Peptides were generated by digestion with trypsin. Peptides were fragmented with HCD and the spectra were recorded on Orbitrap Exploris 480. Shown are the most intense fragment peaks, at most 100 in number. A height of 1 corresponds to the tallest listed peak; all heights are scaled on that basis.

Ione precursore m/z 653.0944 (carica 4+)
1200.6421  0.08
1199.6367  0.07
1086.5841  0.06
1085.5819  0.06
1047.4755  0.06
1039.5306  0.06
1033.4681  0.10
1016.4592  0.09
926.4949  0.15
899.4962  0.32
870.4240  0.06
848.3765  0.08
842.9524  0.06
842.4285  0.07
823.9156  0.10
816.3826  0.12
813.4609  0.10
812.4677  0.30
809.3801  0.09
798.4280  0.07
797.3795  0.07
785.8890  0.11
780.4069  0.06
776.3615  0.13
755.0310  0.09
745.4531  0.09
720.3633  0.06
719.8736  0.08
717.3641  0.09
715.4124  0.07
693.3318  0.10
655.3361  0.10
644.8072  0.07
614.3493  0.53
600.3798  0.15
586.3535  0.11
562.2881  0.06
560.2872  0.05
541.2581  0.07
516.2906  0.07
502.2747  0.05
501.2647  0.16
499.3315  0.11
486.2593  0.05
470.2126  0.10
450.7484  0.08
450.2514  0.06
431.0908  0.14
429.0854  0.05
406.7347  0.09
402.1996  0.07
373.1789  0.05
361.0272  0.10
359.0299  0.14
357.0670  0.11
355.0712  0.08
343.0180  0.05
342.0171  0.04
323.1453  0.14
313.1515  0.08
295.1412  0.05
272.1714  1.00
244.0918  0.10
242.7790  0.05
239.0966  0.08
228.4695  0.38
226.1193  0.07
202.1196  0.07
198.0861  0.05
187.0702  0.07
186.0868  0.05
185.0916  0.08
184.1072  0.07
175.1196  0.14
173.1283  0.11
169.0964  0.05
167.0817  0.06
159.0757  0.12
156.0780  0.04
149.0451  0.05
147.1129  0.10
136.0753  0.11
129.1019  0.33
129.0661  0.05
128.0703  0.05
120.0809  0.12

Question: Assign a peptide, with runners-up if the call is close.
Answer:
  KGTDVLPSQIDQQNSVSPDTPVRK (99%)

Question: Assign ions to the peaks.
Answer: y(1)-18 129.1019 | y(1) 147.1129 | b(2)-17 169.0964 | PSQ-18 internal 295.1412 | PSQ internal 313.1515 | b(4) 402.1996 | y(7)^2 406.7347 | y(8)^2 450.2514 | y(4) 499.3315 | b(5) 501.2647 | PSQID internal 541.2581 | a(6) 586.3535 | y(5) 600.3798 | b(6) 614.3493 | y(12)-18^2 655.3361 | y(6) 715.4124 | y(13)-17^2 719.8736 | y(14)^2 785.8890 | b(8) 798.4280 | y(7) 812.4677 | y(15)^2 842.4285 | y(8) 899.4962 | b(9) 926.4949 | y(10) 1085.5819 | y(10) 13C 1086.5841 | y(11) 1199.6367 | y(11) 13C 1200.6421